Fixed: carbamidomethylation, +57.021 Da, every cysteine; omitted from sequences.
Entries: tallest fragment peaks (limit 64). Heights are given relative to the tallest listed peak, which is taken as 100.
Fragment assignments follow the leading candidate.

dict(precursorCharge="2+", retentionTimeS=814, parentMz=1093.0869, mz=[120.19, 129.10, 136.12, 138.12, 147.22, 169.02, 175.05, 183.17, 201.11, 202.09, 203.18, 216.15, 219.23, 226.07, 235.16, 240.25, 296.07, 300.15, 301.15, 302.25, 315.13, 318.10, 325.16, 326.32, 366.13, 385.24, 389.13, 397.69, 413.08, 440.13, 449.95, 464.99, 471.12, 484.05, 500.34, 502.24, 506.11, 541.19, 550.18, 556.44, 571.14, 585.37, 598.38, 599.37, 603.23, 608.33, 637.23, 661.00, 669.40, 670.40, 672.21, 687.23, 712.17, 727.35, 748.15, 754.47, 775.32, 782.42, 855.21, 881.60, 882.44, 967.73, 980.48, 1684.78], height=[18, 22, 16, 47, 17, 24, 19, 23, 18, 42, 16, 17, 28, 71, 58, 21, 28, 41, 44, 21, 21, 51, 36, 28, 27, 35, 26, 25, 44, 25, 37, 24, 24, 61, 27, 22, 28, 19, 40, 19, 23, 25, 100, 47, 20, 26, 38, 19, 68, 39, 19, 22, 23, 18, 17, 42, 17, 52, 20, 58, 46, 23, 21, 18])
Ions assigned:
- y1 +R, 175.05
- y6, 598.38
- y7 +A, 669.40
- y8 +I, 782.42
- y9 +V, 881.60
- y10 +V, 980.48
- b3 +EGM, 318.10
- b5 +LA, 502.24
- b17, 1684.78
- b2-H2O, 169.02
- b3-H2O, 300.15
- b6-H2O, 571.14
- b7-H2O, 672.21
- y6 isotope, 599.37
- y7 isotope, 670.40
Peptide: EGMLASTVSQSNVVIAPAAIAR
Posterior probability: 0.90
Competing matches: none in contention
Mods: none
Chemical formula: C93H161N27O31S
Monoisotopic mass: 2184.1573 Da
Error: +0.9 ppm
Matched intensity: 30%
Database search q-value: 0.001
Observed mass: 2184.159 Da
Stretches of unproven order: E1-M3, L4-A5, S6-N12, A18-A21

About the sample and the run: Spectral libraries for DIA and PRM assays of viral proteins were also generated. Protease: trypsin. Data were collected on Orbitrap Fusion Lumos. MS2 resolution: low (0.5 m/z tolerance).